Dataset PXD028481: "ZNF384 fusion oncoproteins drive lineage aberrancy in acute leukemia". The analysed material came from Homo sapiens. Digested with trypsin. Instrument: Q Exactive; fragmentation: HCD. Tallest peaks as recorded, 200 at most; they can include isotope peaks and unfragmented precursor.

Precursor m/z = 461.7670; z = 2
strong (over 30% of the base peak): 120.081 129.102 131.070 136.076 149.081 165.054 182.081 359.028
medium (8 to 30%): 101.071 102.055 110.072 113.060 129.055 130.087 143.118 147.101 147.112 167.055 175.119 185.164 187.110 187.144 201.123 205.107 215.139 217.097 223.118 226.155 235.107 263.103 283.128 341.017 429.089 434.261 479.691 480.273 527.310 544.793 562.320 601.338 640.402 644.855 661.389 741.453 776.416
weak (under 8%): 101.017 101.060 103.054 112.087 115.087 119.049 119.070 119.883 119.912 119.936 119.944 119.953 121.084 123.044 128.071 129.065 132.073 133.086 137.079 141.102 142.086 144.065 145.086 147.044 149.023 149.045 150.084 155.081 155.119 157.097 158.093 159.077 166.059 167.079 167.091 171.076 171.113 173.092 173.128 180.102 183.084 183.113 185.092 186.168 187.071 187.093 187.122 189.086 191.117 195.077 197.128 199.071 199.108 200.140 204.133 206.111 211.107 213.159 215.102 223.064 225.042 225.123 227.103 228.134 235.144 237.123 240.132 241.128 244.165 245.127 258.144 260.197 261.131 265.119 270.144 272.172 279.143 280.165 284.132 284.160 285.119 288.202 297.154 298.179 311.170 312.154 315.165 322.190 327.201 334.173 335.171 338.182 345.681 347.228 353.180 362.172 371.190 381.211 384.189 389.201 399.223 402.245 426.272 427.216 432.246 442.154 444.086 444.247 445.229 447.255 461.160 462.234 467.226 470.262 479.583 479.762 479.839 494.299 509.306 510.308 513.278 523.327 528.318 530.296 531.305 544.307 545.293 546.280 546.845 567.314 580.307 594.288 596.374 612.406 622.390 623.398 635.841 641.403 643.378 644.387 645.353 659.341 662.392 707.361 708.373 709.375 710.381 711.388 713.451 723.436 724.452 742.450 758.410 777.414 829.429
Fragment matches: y1 at 182.081, y2 at 283.128, b2 at 226.155, b3 at 327.201, b4 at 426.272, b6 at 640.402, b7 at 741.453, y2-H2O at 265.119, y7-H2O at 776.416, b5-H2O at 509.306, b6-H2O at 622.390, b7-H2O at 723.436, a6 at 612.406, a7 at 713.451, Imm-Y at 136.076, Imm-Y isotope at 137.079, y1 isotope at 183.084, y2 isotope at 284.132, b5-H2O isotope at 510.308, b6-H2O isotope at 623.398, b6 isotope at 641.403, b7 isotope at 742.450, y7-H2O isotope at 777.414
Peptide matches:
#1 KPTVTLTY, very strong, 98%
Modifications: none | Elemental formula: C43H71N9O13 | Mass error: +2.5 ppm | Intensity explained: 18% | Cleavages seen: 5 of 7 | Taxon: Homo sapiens | Cleavage: one end was not made by the enzyme | Residues the ladder does not order: K1-P2, T5-L6